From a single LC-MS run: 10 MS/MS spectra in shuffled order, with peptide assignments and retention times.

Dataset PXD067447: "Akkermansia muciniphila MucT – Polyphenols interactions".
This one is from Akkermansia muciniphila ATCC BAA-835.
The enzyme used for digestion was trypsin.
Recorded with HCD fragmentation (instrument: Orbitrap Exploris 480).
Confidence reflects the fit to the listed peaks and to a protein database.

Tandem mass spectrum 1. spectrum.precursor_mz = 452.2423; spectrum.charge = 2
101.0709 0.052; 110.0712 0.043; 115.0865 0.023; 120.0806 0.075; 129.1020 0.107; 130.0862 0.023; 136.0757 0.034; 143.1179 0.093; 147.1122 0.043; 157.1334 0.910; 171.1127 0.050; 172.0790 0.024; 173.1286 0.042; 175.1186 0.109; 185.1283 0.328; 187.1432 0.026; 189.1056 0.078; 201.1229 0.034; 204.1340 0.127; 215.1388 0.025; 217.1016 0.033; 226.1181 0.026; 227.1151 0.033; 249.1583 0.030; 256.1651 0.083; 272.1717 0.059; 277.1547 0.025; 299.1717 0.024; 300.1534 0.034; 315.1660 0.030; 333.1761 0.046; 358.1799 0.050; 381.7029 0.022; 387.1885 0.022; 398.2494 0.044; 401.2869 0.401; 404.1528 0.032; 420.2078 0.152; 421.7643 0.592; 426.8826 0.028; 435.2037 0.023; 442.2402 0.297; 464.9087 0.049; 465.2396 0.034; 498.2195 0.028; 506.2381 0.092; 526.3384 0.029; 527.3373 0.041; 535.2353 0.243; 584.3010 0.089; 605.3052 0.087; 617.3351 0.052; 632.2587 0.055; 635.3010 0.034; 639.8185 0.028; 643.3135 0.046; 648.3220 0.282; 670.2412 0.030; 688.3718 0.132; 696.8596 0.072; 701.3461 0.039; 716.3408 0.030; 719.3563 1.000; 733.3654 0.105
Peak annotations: 147.1122 y1 +K, 204.1340 y2 +G, 333.1761 y3 +E, 420.2078 y4 +S, 535.2353 y5 +D, 648.3220 y6 +L, 719.3563 y7 +A, 185.1283 b2 +AI, 256.1651 b3 +A, 129.1020 y1-H2O, 130.0862 y1-NH3, 315.1660 y3-H2O, 701.3461 y7-H2O, 157.1334 a2, 300.1534 int(ALD), 387.1885 int(ALDS)
Call: AIALDSEGK
Confidence in the match: 99%
Alternatives: n/a
Further peaks fit a co-eluting peptide: AVQVAMER/2 at m/z 452.24, with 171.1127 b2, 175.1186 y1, 299.1717 b3, 435.2037 y3, 506.2381 y4, 605.3052 y5, 733.3654 y6
Eluted at 13.2 min

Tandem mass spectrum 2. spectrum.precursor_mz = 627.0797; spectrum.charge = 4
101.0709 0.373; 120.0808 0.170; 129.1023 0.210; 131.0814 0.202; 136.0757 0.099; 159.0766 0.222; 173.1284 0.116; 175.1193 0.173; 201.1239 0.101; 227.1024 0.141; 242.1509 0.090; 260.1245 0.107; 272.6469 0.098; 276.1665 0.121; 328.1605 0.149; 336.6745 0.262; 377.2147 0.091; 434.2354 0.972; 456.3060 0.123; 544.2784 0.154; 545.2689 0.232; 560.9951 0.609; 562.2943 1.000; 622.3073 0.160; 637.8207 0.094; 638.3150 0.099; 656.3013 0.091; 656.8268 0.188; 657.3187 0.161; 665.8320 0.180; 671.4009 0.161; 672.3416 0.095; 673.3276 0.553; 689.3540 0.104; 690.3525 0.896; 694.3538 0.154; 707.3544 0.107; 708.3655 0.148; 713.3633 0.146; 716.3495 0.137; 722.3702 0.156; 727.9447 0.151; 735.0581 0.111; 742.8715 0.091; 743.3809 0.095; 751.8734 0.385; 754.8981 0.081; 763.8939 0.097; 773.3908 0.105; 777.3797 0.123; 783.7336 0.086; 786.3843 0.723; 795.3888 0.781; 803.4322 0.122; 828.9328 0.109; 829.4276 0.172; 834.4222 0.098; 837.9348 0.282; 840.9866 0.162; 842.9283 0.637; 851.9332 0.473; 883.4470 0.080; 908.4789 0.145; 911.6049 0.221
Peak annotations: 175.1193 y1 +R, 276.1665 y2 +T, 377.2147 y3 +T, 434.2354 y4 +G, 562.2943 y5 +Q, 690.3525 y6 +Q, 803.4322 y7 +I, 159.0766 b2 +SA, 260.1245 b3 +T, 637.8207 b11(2+), 694.3538 b12(2+) +L, 751.8734 b13(2+) +D, 795.3888 b14(2+) +S, 851.9332 b15(2+) +L, 908.4789 b16(2+) +I, 544.2784 y5-H2O, 545.2689 y5-NH3, 272.6469 y5-H2O(2+), 672.3416 y6-H2O, 673.3276 y6-NH3, 336.6745 y6-H2O(2+), 689.3540 y12-NH3(2+), 742.8715 b13-H2O(2+), 786.3843 b14-H2O(2+), 842.9283 b15-H2O(2+), 131.0814 a2, 173.1284 int(SL-CO), 201.1239 int(SL), 242.1509 int(IQ), 101.0709 immonium Q, 120.0808 immonium F, 136.0757 immonium Y
Call: SATPNSLFRHYLDSLIQQGTTR
Confidence in the match: 99%
Alternatives: n/a
Eluted at 42.4 min

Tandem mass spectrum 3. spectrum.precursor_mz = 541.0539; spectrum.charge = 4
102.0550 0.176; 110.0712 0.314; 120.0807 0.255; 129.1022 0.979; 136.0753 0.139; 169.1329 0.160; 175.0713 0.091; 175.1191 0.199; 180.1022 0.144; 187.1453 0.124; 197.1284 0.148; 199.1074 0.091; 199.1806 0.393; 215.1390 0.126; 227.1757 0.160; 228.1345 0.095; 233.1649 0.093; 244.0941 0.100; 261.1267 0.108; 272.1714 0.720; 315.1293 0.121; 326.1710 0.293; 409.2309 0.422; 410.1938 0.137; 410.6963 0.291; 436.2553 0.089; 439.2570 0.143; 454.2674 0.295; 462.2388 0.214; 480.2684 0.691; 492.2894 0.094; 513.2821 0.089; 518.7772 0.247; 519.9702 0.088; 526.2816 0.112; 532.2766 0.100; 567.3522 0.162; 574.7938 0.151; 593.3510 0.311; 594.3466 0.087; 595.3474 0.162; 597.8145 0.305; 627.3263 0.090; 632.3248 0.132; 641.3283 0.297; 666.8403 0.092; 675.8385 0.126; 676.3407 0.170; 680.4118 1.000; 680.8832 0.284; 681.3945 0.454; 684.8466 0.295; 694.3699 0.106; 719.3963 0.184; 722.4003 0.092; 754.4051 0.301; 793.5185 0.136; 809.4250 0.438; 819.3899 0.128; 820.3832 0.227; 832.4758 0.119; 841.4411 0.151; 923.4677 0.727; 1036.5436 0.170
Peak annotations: 175.1191 y1 +R, 272.1714 y2 +P, 409.2309 y3 +H, 480.2684 y4 +A, 593.3510 y5 +I, 809.4250 y7 +ES, 923.4677 y8 +N, 462.2388 y8(2+), 1036.5436 y9 +L, 518.7772 y9(2+), 597.8145 y11(2+) +GT, 641.3283 y12(2+) +S, 684.8466 y13(2+) +S, 227.1757 b2 +LI, 793.5185 b7, 632.3248 y12-H2O(2+), 675.8385 y13-H2O(2+), 169.1329 b3-H2O(2+), 199.1806 a2, 175.0713 int(SS), 187.1453 int(TL-CO), 197.1284 int(PV), 215.1390 int(TL), 228.1345 int(LN), 244.0941 int(NE), 326.1710 int(PVE), 439.2570 int(PVEI), 454.2674 int(KPVE), 102.0550 immonium E, 110.0712 immonium H, 676.3407 y13-H2O(2+)+i
Call: LIKPVEISSGTLNESIAHPR
Confidence in the match: 99%
Alternatives: n/a
Eluted at 25.2 min

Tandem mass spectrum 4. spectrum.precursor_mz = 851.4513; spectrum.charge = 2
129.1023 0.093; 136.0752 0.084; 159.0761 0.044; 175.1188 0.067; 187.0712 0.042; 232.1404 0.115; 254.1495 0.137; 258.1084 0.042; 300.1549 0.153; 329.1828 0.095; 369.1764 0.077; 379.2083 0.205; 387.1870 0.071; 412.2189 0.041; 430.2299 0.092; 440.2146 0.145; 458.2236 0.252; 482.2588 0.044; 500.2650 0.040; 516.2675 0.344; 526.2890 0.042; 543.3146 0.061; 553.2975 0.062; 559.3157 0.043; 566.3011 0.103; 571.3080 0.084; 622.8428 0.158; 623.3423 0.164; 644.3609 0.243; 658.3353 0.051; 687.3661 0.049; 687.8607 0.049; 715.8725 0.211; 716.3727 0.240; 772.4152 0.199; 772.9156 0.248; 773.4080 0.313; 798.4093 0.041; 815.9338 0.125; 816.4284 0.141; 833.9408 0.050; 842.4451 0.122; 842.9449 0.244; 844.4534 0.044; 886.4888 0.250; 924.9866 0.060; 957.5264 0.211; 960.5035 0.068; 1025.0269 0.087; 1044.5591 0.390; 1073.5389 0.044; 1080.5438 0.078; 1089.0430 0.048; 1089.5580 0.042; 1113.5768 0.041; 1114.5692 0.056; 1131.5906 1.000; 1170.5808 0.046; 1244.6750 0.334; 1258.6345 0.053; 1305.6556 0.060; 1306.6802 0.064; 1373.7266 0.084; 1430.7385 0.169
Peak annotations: 175.1188 y1 +R, 232.1404 y2 +G, 379.2083 y3 +F, 516.2675 y4 +H, 644.3609 y5 +K, 773.4080 y6 +E, 886.4888 y7 +L, 957.5264 y8 +A, 1044.5591 y9 +S, 1131.5906 y10 +S, 566.3011 y10(2+), 1244.6750 y11 +I, 622.8428 y11(2+), 1373.7266 y12 +E, 687.3661 y12(2+), 1430.7385 y13 +G, 715.8725 y13(2+), 772.4152 y14(2+) +L, 815.9338 y15(2+) +S, 159.0761 b2 +AS, 329.1828 b4 +LG, 458.2236 b5 +E, 571.3080 b6 +I, 658.3353 b7 +S, 1113.5768 y10-H2O, 1114.5692 y10-NH3, 254.1495 b3-H2O, 440.2146 b5-H2O, 553.2975 b6-H2O, 430.2299 a5, 543.3146 a6, 842.4451 precursor-H2O(2+), 187.0712 int(GE), 300.1549 int(LGE), 387.1870 int(SLGE), 623.3423 y11(2+)+i, 716.3727 y13(2+)+i, 772.9156 y14(2+)+i, 816.4284 y15(2+)+i, 842.9449 precursor-H2O(2+)+i
Call: ASLGEISSALEKHFGR
Confidence in the match: 99%
Alternatives: n/a
Eluted at 33.5 min

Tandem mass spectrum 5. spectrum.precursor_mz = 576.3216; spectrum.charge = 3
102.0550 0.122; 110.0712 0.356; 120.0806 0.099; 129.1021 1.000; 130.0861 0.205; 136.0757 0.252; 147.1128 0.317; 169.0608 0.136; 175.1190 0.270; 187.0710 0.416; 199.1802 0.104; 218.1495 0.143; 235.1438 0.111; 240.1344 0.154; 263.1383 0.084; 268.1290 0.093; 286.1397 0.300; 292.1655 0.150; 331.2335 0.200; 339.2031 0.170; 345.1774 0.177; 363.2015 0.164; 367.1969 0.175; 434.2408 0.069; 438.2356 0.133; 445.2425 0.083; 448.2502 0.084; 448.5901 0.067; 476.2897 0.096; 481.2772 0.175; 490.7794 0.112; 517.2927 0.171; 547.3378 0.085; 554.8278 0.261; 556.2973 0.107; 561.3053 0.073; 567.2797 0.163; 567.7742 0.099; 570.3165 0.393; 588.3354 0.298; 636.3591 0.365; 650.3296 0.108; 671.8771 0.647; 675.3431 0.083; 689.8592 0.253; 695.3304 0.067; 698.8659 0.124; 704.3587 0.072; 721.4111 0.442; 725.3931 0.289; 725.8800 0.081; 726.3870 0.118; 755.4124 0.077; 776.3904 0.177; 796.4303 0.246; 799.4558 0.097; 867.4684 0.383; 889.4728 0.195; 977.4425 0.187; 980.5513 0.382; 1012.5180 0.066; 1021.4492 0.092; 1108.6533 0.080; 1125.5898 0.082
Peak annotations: 147.1128 y1 +K, 218.1495 y2 +A, 331.2335 y3 +L, 517.2927 y5 +AD, 588.3354 y6 +A, 725.3931 y7 +H, 363.2015 y7(2+), 796.4303 y8 +A, 867.4684 y9 +A, 434.2408 y9(2+), 980.5513 y10 +L, 490.7794 y10(2+), 1108.6533 y11 +K, 554.8278 y11(2+), 636.3591 y12(2+) +Y, 671.8771 y13(2+) +A, 721.4111 y14(2+) +V, 481.2772 y14(3+), 799.4558 y16(2+) +GV, 187.0710 b2 +EG, 286.1397 b3 +V, 570.3165 b11(2+), 698.8659 b14(2+) +AAD, 755.4124 b15(2+) +L, 129.1021 y1-H2O, 130.0861 y1-NH3, 169.0608 b2-H2O, 268.1290 b3-H2O, 367.1969 b4-H2O, 438.2356 b5-H2O, 561.3053 b11-H2O(2+), 689.8592 b14-H2O(2+), 102.0550 a1, 292.1655 int(YK), 476.2897 int(AYKL), 110.0712 immonium H, 136.0757 immonium Y
Call: EGVVAYKLAAHAADLAK
Confidence in the match: 99%
Alternatives: n/a
Eluted at 26.1 min

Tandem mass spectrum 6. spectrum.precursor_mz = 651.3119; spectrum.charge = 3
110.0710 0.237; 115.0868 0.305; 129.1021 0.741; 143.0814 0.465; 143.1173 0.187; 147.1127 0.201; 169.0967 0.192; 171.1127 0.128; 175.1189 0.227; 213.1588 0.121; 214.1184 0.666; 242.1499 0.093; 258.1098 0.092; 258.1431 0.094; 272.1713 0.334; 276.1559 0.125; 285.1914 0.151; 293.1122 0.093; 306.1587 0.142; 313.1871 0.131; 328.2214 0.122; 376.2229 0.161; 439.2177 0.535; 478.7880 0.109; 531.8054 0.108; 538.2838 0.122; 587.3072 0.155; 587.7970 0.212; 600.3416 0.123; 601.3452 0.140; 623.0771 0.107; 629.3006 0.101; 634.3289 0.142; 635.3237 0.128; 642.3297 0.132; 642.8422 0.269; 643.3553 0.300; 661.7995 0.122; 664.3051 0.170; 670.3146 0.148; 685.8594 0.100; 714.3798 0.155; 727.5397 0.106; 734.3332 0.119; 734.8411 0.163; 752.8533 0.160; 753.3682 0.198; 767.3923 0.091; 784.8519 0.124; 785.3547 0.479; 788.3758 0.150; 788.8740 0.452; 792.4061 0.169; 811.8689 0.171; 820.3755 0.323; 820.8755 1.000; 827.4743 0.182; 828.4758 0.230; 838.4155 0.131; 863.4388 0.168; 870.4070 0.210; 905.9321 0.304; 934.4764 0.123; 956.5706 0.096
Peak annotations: 175.1189 y1 +R, 306.1587 y2 +M, 664.3051 y5 +TQE, 792.4061 y6 +K, 863.4388 y7 +A, 934.4764 y8 +A, 734.3332 y12(2+), 784.8519 y13(2+) +T, 820.3755 y14(2+) +A, 143.0814 b2 +AA, 214.1184 b3 +A, 313.1871 b4 +V, 752.8533 y13-CH4SO(2+), 788.3758 y14-CH4SO(2+), 115.0868 a2, 285.1914 a4, 242.1499 int(AAV), 734.8411 y12(2+)+i
Call: AAAVATEQEM(ox)AAKTQEMR
Confidence in the match: 99%
Alternatives: n/a
Eluted at 12.8 min

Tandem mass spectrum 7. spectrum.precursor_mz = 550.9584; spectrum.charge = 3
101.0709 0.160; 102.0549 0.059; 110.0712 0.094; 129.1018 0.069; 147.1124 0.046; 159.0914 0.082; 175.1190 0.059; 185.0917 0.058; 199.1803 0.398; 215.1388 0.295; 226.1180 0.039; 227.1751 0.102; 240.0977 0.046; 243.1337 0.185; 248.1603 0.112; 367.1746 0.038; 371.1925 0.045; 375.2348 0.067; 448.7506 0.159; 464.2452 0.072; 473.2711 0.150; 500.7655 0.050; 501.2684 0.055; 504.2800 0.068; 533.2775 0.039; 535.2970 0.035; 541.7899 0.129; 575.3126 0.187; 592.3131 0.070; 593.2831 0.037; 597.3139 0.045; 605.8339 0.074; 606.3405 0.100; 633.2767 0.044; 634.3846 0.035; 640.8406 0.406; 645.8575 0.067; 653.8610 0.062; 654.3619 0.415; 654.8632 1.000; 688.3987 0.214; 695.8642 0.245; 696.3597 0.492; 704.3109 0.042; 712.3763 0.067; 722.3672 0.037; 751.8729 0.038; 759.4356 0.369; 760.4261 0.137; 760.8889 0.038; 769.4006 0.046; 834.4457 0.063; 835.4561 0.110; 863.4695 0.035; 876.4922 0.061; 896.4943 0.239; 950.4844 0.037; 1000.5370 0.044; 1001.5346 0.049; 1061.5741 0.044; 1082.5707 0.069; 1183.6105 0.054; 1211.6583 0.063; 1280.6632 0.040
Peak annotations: 175.1190 y1 +R, 375.2348 y3 +SL, 504.2800 y4 +E, 575.3126 y5 +A, 688.3987 y6 +L, 759.4356 y7 +A, 896.4943 y8 +H, 448.7506 y8(2+), 1082.5707 y9 +W, 541.7899 y9(2+), 1183.6105 y10 +T, 592.3131 y10(2+), 1280.6632 y11 +P, 640.8406 y11(2+), 243.1337 b2 +LE, 371.1925 b3 +Q, 533.2775 y9-NH3(2+), 695.8642 y12-H2O(2+), 696.3597 y12-NH3(2+), 215.1388 a2, 226.1180 int(QP), 593.2831 int(PTWHA), 101.0709 immonium Q, 102.0549 immonium E, 110.0712 immonium H, 159.0914 immonium W
Call: LEQPTWHALAESLR
Confidence in the match: 99%
Alternatives: n/a
Eluted at 32.5 min

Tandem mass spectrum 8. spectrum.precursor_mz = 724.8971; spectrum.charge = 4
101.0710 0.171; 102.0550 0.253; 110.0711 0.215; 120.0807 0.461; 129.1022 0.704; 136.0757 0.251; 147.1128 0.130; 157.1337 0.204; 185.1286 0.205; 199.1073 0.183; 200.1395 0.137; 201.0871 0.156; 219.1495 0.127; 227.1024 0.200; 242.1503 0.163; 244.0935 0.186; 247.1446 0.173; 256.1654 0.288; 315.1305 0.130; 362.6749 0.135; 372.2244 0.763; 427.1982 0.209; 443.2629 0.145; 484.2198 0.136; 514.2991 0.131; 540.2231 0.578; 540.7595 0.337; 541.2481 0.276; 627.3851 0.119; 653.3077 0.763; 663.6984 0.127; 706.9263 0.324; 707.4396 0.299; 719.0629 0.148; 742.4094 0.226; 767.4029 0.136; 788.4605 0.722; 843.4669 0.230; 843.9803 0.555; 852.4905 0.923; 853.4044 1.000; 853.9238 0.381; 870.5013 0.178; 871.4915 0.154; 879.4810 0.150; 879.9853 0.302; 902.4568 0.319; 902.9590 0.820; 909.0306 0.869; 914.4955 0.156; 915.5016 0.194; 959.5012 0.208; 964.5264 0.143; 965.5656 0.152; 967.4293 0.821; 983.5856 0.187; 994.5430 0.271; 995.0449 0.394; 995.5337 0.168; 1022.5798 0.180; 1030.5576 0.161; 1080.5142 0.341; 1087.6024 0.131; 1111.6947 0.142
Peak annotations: 147.1128 y1 +K, 372.2244 y4 +PGA, 443.2629 y5 +A, 514.2991 y6 +A, 627.3851 y7 +I, 742.4094 y8 +D, 870.5013 y9 +K, 983.5856 y10 +L, 1111.6947 y11 +K, 706.9263 y14(2+) +STI, 788.4605 y15(2+) +Y, 852.4905 y16(2+) +Q, 909.0306 y17(2+) +L, 965.5656 y18(2+) +L, 1022.5798 y19(2+) +N, 540.2231 b5, 653.3077 b6 +L, 362.6749 b7(2+) +A, 427.1982 b8(2+) +E, 967.4293 b9 +N, 484.2198 b9(2+), 1080.5142 b10 +L, 540.7595 b10(2+), 719.0629 b19(3+), 129.1022 y1-H2O, 200.1395 y2-H2O, 843.9803 y16-NH3(2+), 157.1337 int(LA-CO), 185.1286 int(LA), 201.0871 int(AE), 242.1503 int(LQ), 244.0935 int(EN), 256.1654 int(IAA), 315.1305 int(AEN), 101.0710 immonium Q, 102.0550 immonium E, 110.0711 immonium H, 136.0757 immonium Y
Call: HGMDVLAENLLQYSTIKLKDIAAPGAK
Confidence in the match: 99%
Alternatives: n/a
Eluted at 43.7 min

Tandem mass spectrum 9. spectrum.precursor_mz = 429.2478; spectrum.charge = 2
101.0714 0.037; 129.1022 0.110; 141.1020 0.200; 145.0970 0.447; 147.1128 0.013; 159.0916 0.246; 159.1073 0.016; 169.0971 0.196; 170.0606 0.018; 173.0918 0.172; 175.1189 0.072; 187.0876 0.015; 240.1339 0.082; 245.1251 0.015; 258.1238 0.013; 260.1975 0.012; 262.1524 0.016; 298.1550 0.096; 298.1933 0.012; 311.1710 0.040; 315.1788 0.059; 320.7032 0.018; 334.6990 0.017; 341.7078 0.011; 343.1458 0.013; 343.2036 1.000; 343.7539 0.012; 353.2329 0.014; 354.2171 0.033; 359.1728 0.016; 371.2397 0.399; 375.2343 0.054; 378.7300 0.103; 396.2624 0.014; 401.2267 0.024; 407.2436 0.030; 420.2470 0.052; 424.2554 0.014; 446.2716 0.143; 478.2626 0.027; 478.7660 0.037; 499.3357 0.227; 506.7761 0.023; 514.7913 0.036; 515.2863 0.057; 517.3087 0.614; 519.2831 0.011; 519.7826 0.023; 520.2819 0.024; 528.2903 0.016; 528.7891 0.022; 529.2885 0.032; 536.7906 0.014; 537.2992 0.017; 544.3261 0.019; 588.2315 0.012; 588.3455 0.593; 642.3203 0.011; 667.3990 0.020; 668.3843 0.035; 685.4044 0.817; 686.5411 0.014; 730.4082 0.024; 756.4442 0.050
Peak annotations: 175.1189 y1 +R, 262.1524 y2 +S, 375.2343 y3 +L, 446.2716 y4 +A, 517.3087 y5 +A, 588.3455 y6 +A, 685.4044 y7 +P, 343.2036 y7(2+), 173.0918 b2 +TA, 245.1251 y2-NH3, 145.0970 a2, 141.1020 int(AP-CO), 169.0971 int(AP), 240.1339 int(APA), 311.1710 int(APAA), 424.2554 int(PAAAL)
Call: TAPAAALSR
Confidence in the match: 99%
Alternatives: n/a
Eluted at 11.2 min

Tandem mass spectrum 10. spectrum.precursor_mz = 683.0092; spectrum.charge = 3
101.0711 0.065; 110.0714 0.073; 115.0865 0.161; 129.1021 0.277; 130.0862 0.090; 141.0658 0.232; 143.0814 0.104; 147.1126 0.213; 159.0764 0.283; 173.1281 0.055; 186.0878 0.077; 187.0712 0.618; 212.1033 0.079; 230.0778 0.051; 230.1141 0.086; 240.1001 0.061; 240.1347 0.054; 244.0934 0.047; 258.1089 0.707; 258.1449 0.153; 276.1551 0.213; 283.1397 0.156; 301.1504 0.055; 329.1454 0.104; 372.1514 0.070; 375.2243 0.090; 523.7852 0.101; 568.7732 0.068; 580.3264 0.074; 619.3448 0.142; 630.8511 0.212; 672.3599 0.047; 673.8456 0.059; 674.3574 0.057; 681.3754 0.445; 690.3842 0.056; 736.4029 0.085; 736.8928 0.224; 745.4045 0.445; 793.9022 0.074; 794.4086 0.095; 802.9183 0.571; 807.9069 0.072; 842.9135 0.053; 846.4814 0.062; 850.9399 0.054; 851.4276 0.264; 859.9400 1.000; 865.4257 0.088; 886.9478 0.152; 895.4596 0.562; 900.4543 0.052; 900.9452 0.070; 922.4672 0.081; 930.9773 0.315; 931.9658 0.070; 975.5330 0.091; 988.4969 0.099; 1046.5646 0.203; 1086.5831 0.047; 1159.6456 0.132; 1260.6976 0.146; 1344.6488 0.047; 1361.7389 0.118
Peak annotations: 147.1126 y1 +K, 276.1551 y2 +E, 375.2243 y3 +V, 619.3448 y5 +PF, 690.3842 y6 +A, 846.4814 y7 +R, 975.5330 y8 +E, 1046.5646 y9 +A, 523.7852 y9(2+), 1159.6456 y10 +L, 580.3264 y10(2+), 1260.6976 y11 +T, 630.8511 y11(2+), 1361.7389 y12 +T, 681.3754 y12(2+), 745.4045 y13(2+) +Q, 802.9183 y14(2+) +D, 859.9400 y15(2+) +N, 895.4596 y16(2+) +A, 930.9773 y17(2+) +A, 988.4969 y18(2+) +D, 187.0712 b2 +AD, 258.1089 b3 +A, 329.1454 b4 +A, 129.1021 y1-H2O, 130.0862 y1-NH3, 258.1449 y2-H2O, 736.4029 y13-H2O(2+), 736.8928 y13-NH3(2+), 794.4086 y14-NH3(2+), 850.9399 y15-H2O(2+), 851.4276 y15-NH3(2+), 886.9478 y16-NH3(2+), 922.4672 y17-NH3(2+), 240.1001 b3-H2O, 159.0764 a2, 230.1141 a3, 301.1504 a4, 115.0865 int(AA-CO), 143.0814 int(AA), 186.0878 int(AN), 230.0778 int(ND), 244.0934 int(DQ), 372.1514 int(DAAN), 101.0711 immonium Q
Call: ADAANDQTTLAERAPFVEK
Confidence in the match: 99%
Alternatives: n/a
Eluted at 23.3 min